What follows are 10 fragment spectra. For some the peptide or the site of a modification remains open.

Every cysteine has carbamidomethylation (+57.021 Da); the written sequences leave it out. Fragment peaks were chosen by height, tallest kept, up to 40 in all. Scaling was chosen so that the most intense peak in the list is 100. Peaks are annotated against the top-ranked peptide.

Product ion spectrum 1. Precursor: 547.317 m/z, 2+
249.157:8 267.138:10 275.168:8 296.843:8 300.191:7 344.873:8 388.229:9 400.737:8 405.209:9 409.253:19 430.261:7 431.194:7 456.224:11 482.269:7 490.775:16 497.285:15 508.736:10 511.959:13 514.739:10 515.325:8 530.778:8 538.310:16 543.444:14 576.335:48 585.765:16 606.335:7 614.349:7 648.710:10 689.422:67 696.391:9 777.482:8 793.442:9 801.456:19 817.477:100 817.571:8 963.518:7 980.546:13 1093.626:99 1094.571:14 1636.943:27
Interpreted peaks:
249.16,a2
275.17,y3
405.21,b3
482.27,y8-NH3++
490.78,y8++
538.31,prec-H2O++
576.34,y5
689.42,y6
801.46,b6-H2O
817.48,y7
963.52,y8-NH3
980.55,y8
1093.63,prec
Hits:
  LYQLSK(hib)AGK (0.85)
Modifications: hydroxyisobutyrylation on K6
Calculated monoisotopic mass: 1092.6179 Da
Residues the ladder does not order: S5-K6, A7-K9

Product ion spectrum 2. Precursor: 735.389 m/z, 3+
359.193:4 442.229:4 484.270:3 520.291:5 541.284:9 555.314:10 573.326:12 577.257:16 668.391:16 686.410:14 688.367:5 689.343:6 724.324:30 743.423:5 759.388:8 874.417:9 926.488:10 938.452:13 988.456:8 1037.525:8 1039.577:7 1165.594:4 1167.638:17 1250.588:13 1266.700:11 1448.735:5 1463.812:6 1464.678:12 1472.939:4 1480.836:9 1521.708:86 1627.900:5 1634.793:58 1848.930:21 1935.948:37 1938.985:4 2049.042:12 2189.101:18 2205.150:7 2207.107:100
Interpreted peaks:
442.23,internal-EAQL
520.29,b9++
577.26,y5
724.32,y6
759.39,y12-H2O++
926.49,b8
938.45,y7
1037.53,y8
1039.58,b9
1165.59,y9
1167.64,b10
1266.70,b11
1463.81,b12-NH3
1480.84,b12
1627.90,b13
Hits:
  KVEAQLQELQVK(hib)FSEGER (0.40)

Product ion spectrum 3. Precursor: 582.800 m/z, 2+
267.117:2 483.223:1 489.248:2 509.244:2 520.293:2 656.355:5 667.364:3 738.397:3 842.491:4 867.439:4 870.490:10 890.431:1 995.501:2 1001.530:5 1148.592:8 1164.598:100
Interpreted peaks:
267.12,a2
509.24,b3
656.36,y6
870.49,y7
890.43,b6
1001.53,y8
1164.60,prec
Hits:
  YMK(hib)MHLAGK (0.90)
Modifications: hydroxyisobutyrylation on K3
Calculated monoisotopic mass: 1163.5831 Da
Residues the ladder does not order: M4-L6, A7-K9

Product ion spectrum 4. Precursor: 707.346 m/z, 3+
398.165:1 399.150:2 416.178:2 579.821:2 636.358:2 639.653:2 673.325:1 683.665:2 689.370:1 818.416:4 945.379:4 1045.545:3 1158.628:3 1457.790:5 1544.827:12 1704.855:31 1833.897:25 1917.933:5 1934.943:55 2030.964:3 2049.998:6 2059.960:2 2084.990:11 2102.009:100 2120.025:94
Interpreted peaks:
398.17,b4-H2O
399.15,b4-NH3
416.18,b4
579.82,y8++
636.36,y9++
683.67,y15+++
689.37,y4
818.42,y5
945.38,b8-NH3
1045.55,y7
1158.63,y8
1457.79,y10
1544.83,y11
1704.86,y12
1833.90,y13
1917.93,y14-NH3
1934.94,y14
2030.96,y15-H2O
2120.03,prec
Hits:
  ANTECSWIIQVEK(hib)YHR (0.85)
Modifications: hydroxyisobutyrylation on K13
Calculated monoisotopic mass: 2119.0157 Da
Residues the ladder does not order: Q10-V11, K13-R16

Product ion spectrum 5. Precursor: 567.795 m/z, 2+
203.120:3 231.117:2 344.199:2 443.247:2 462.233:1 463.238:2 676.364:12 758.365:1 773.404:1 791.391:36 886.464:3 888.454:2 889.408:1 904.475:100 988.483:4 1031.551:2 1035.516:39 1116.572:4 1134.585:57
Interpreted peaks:
203.12,a2
231.12,b2
344.20,b3
443.25,internal-LDK(hib)
462.23,y3
676.36,y4
791.39,y5
886.46,y6-H2O
904.48,y6
988.48,b7
1035.52,y7
1134.59,prec
Hits:
  VMLDK(hib)WEK (0.90)
Modifications: hydroxyisobutyrylation on K5
Calculated monoisotopic mass: 1133.5791 Da
Residues the ladder does not order: W6-E7

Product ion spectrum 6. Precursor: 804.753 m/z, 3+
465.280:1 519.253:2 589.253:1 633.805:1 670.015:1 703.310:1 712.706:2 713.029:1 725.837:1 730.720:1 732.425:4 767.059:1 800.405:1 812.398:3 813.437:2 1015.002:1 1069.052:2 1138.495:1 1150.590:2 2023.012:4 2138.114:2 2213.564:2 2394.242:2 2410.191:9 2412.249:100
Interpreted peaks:
519.25,y4
633.81,y10++
712.71,y17+++
732.43,b5
767.06,y18+++
812.40,y13++
1138.50,y9
2023.01,y16
2412.25,prec
Hits:
  IYLQK(hib)GFPIKDDFLEQSER (0.40)

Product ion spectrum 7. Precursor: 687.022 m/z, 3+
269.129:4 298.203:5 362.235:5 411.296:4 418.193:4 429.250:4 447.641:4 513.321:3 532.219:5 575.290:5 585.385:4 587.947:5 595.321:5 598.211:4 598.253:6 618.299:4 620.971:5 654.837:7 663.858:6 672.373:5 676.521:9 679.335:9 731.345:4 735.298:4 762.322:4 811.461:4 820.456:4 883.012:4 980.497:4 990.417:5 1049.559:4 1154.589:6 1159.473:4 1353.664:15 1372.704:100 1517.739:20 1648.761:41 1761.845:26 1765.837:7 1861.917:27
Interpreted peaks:
411.30,b4
980.50,y17++
1517.74,y13
1648.76,y14
1761.85,y15
Hits:
  VVVLMGSTSDLGHCEK(hib)IK (0.35)
  VVVLMGSTSDLGHCEKIK(hib) (0.05)
Localization is not certain.

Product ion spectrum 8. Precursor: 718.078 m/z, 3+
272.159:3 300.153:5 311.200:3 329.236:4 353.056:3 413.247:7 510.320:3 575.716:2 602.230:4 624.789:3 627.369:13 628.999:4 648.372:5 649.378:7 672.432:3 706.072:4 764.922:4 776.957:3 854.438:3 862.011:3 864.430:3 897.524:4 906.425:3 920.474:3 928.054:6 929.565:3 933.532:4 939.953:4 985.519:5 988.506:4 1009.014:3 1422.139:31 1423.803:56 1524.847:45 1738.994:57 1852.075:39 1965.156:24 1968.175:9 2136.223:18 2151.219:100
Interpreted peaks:
272.16,a3
300.15,b3
413.25,b4
510.32,y9++
627.37,b5
648.37,y11++
672.43,y6
985.52,b8
1423.80,y12
1524.85,y13
1738.99,y14
1852.08,y15
1965.16,y16
2151.22,prec
Hits:
  GEIIK(hib)TQEFPHILTLIGR selected as M+1 (0.90)
Modifications: hydroxyisobutyrylation on K5
Calculated monoisotopic mass: 2150.2099 Da
Residues the ladder does not order: G1-E2, P10-I12, L13-R18

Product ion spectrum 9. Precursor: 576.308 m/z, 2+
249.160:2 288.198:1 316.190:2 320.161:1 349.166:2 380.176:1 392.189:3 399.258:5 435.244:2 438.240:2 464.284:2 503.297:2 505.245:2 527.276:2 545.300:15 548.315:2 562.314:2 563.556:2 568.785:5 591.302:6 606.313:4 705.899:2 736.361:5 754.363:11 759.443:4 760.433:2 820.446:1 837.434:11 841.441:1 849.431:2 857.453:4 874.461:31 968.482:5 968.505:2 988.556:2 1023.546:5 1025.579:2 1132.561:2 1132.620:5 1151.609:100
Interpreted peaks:
249.16,a2
392.19,b3
545.30,y5
606.31,b4
759.44,y6
857.45,y7-NH3
874.46,y7
Hits:
  YLDK(hib)ELAGR selected as M+1 (0.25)

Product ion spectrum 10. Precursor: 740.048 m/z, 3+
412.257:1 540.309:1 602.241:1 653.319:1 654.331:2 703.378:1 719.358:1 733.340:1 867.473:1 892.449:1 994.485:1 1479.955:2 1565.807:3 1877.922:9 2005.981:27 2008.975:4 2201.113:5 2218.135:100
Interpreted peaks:
412.26,b4
540.31,b5
602.24,internal-YWHD
653.32,y5
703.38,b6
867.47,y6
994.49,y15-H2O++
1565.81,b12
1877.92,y14
2005.98,y15
2218.14,prec
Hits:
  LVQAQYWHDPIK(hib)ESVYR (0.40)

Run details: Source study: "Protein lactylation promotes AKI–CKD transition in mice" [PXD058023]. Sampled organism(s): Mus musculus. The study asks whether protein lactylation drives the transition from acute kidney injury to chronic kidney disease in mice. Severe and moderate ischemic AKI models (35 or 25 min bilateral renal ischemia) were compared, and the lactylome of kidney tissue was profiled over time after injury. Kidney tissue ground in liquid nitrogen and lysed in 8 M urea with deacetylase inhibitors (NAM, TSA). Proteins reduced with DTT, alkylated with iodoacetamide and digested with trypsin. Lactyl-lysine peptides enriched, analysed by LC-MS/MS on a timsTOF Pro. Digestion: trypsin. Acquisition instrument: timsTOF Pro. Fragment m/z values are singly charged equivalents where a charge could be assigned, and as recorded otherwise.